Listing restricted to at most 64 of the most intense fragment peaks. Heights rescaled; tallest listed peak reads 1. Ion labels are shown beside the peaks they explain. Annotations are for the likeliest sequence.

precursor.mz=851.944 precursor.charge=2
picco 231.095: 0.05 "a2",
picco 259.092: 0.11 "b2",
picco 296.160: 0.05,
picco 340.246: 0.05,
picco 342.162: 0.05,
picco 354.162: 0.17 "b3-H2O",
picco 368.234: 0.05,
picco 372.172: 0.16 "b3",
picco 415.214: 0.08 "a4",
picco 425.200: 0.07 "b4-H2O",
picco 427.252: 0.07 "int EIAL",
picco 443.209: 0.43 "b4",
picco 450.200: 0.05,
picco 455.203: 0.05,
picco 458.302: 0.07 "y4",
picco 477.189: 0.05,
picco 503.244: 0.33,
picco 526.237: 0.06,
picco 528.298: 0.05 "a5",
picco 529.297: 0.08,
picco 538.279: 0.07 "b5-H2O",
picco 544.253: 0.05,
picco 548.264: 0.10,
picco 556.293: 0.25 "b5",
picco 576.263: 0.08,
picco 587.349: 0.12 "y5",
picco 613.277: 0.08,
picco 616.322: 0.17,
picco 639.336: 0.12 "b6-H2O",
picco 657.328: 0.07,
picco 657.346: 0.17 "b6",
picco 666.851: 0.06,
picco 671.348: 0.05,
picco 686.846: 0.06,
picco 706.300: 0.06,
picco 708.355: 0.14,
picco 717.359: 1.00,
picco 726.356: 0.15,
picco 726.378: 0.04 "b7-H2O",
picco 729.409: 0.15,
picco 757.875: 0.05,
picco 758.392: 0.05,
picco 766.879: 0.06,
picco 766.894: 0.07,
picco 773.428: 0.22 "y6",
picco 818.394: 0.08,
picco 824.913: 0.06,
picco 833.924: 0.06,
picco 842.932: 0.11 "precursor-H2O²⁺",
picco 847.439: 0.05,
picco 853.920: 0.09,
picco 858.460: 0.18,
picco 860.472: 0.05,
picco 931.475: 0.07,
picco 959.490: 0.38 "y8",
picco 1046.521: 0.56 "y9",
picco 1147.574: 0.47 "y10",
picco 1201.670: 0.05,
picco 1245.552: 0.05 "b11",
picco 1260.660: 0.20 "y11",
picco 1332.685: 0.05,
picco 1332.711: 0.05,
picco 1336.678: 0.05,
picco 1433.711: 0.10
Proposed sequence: EEIALTSGEWEVLAR
Assignment confidence: 90%
Modified residues: none; Molecular formula: C75H119N19O26; Theoretical neutral mass: 1701.8574 Da; Share of listed intensity explained: 49%; Bond coverage: 9 of 14; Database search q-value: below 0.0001; Organism: Homo sapiens; Measured neutral mass: 1701.873 Da; Residues the ladder does not order: G8-E9, V12-R15

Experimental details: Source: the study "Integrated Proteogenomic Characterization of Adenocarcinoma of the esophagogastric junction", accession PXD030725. The material is from Homo sapiens. Protease used: trypsin. The spectra were recorded on autoflex.